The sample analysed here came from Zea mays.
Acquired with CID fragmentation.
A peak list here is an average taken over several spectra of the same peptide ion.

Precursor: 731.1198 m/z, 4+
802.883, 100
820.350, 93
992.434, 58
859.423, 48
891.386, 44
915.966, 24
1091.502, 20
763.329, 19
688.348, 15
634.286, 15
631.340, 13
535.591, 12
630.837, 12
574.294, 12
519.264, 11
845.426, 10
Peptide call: GAHLGGVHGLTFLDNDILVTAGEDAC[Carbamidomethyl]IR (confidence 90%)
PTMs: carbamidomethylation on C26
Monoisotopic mass: 2920.4501 Da
Bond coverage: 12 of 27
Order taken from the database: G1-F12, N15-D16, A25-R28
Fragment matches:
802.88: b16(2+)
820.35: y7
992.43: y9
859.42: b17(2+)
891.39: y8
915.97: b18(2+)
1091.50: y10
763.33: y6
688.35: b14(2+)
634.29: y5
631.34: b13(2+) M+1
535.59: b16(3+)
630.84: b13(2+)
574.29: b12(2+)
519.26: y4